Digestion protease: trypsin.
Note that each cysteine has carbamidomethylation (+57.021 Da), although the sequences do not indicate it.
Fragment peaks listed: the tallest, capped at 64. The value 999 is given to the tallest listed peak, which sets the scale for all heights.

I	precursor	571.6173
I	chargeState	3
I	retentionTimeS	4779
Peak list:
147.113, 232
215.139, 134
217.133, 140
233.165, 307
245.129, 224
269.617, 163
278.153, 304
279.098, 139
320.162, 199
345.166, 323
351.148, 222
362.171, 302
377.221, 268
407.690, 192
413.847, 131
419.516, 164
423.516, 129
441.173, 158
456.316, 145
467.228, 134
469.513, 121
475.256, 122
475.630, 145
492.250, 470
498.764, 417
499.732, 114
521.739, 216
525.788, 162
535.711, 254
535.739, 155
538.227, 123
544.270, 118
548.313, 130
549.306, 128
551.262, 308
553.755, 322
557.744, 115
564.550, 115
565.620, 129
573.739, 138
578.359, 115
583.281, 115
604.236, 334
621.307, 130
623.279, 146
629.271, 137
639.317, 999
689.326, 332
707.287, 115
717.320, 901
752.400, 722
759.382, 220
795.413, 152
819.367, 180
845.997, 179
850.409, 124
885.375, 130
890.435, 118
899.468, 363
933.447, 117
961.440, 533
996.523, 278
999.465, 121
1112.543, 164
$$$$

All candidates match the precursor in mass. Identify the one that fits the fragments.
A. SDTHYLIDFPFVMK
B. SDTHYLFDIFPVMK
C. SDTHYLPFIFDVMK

(C)
Matched fragment ions of the b and y series: 8 for A, 8 for B and 15 for C.

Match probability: 0.99
Fragment matches:
mz,ion
147.113,y1
217.133,internal-PF-CO
245.129,internal-PF
278.153,y2
320.162,y5++
362.171,internal-FDV
377.221,y3
407.690,b7++
441.173,b4
475.256,internal-IFDV
492.250,y4
498.764,y8++
604.236,b5
621.307,y5-H2O
639.317,y5
689.326,a6
717.320,b6
752.400,y6
899.468,y7
933.447,a8
961.440,b8
996.523,y8